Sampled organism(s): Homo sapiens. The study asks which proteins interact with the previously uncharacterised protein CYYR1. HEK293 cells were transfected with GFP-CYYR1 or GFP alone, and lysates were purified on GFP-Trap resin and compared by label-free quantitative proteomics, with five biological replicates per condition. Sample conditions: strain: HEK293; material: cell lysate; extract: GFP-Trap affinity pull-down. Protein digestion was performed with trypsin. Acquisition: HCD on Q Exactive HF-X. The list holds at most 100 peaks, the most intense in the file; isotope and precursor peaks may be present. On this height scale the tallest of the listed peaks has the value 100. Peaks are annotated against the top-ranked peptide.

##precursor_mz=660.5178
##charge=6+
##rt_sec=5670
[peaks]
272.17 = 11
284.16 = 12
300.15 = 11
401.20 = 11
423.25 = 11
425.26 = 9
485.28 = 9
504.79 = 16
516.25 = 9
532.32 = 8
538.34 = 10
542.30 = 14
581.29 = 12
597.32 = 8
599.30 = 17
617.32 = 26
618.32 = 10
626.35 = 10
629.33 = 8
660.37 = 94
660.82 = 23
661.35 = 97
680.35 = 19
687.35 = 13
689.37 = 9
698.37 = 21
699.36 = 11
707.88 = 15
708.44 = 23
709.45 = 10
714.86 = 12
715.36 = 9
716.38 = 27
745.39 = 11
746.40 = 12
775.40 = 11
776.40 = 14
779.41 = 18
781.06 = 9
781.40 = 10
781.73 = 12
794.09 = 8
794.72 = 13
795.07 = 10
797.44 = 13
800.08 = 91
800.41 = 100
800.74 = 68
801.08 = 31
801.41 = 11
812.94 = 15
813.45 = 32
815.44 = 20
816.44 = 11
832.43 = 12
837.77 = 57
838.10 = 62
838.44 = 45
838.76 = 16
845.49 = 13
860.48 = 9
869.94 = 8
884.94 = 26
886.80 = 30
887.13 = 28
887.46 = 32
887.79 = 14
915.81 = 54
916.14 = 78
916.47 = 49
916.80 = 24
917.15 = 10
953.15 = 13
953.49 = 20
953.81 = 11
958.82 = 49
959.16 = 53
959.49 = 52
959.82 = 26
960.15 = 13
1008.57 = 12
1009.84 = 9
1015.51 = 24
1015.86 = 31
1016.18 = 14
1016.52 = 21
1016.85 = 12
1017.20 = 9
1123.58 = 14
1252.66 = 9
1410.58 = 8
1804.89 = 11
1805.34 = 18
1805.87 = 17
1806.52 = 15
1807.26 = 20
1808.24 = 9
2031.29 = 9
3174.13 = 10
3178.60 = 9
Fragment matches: 425.26 y3 +HIR, 538.34 y4 +I, 708.44 y6 +GL, 845.49 y7 +H, 423.25 y7^2+, 1008.57 y8 +Y, 504.79 y8^2+, 1123.58 y9 +D, 626.35 y10^2+ +K, 707.88 y11^2+ +Y, 812.94 y13^2+ +PL, 542.30 y13^3+, 781.06 y19^3+, 800.08 y20^3+ +G, 837.77 y21^3+ +I, 886.80 y22^3+ +F, 915.81 y23^3+ +S, 958.82 y24^3+ +E, 1015.51 y26^3+ +GL, 617.32 b6, 716.38 b7 +V, 815.44 b8 +V, 284.16 b3-H2O, 599.30 b6-H2O, 698.37 b7-H2O, 797.44 b8-H2O, 300.15 int(GLE), 401.20 int(SDVV), 781.40 y19^3+ iso1, 781.73 y19^3+ iso2, 800.41 y20^3+ iso1, 800.74 y20^3+ iso2, 801.08 y20^3+ iso3, 816.44 b8 iso1, 838.10 y21^3+ iso1, 838.44 y21^3+ iso2, 887.13 y22^3+ iso1, 887.46 y22^3+ iso2, 887.79 y22^3+ iso3, 916.14 y23^3+ iso1, 916.47 y23^3+ iso2, 916.80 y23^3+ iso3, 959.16 y24^3+ iso1, 959.49 y24^3+ iso2, 959.82 y24^3+ iso3
Best hit: VTTLSDVVVGLESFIGSERETNPLYKDYHGLIHIR
How sure: high
Not ruled out: none found
Chemical formula: C178H281N47O55; Precursor error: -0.1 ppm; Explained intensity: 60%; Backbone bonds with an ion: 19 of 34; From protein: Elongator complex protein 4 (ELP4, Q96EB1); Location: 317-351; Protein's organism: Homo sapiens; Precursor neutral mass: 3957.063 Da